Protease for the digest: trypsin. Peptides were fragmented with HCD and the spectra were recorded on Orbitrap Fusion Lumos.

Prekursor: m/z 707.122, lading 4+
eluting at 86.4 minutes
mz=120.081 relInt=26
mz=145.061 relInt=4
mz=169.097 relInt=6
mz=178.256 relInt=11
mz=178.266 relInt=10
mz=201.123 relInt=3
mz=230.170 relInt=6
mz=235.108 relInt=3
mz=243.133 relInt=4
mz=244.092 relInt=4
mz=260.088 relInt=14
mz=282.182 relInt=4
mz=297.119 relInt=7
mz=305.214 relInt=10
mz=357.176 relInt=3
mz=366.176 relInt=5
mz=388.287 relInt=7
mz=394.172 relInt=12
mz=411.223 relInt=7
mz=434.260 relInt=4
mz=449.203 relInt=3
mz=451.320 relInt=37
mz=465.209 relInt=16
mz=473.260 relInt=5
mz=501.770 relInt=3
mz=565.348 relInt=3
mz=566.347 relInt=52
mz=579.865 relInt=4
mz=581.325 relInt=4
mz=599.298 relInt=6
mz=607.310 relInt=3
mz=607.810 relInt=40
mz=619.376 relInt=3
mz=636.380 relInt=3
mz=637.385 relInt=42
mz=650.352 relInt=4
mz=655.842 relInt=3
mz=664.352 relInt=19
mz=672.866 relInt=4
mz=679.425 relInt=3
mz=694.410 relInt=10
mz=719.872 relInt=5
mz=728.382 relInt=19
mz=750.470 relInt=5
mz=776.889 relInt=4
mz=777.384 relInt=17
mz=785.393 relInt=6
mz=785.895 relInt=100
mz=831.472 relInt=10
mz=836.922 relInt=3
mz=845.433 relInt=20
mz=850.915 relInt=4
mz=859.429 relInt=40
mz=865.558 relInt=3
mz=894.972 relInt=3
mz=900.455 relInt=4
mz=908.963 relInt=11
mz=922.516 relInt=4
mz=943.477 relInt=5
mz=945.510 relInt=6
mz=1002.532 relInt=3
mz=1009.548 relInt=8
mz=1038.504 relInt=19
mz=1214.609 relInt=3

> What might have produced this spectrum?
[+304.2071]-EFLHNGPDLQDFVSGDLADK[+304.2071]
Posterior probability: 0.99

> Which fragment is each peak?
y1 +K[+304.2071] = 451.320; y2 +D = 566.347; y3 +A = 637.385; y4 +L = 750.470; y6 +GD = 922.516; y7 +S = 1009.548; b1 +[+304.2071]-E = 434.260; b2 +F = 581.325; b3 +L = 694.410; b4 +H = 831.472; b5 +N = 945.510; b5++ = 473.260; b6 +G = 1002.532; b6++ = 501.770; b8 +PD = 1214.609; b8++ = 607.810; b9++ +L = 664.352; b10++ +Q = 728.382; b11++ +D = 785.895; b12++ +F = 859.429; b13++ +V = 908.963; b16++ +SGD = 1038.504; y3-H2O = 619.376; b8-NH3++ = 599.298; b9-NH3++ = 655.842; b10-NH3++ = 719.872; b11-H2O++ = 776.889; b11-NH3++ = 777.384; b12-NH3++ = 850.915; b13-NH3++ = 900.455; b14-H2O++ = 943.477; internal-SG = 145.061; internal-QD = 244.092; internal-SGD = 260.088; internal-DLQ = 357.176; internal-DFVS = 449.203; immonium F = 120.081; tag ion = 305.214

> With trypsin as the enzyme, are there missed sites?
The peptide contains none.

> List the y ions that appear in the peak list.
y1, y2, y3, y4, y6 and y7.

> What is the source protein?
Lipoyl synthase, mitochondrial (Lias, Q99M04), residues 36 to 55.

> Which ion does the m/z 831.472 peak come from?
mz=831.472; ion=b4; description=the first 4 residues (EFLH), charge 1+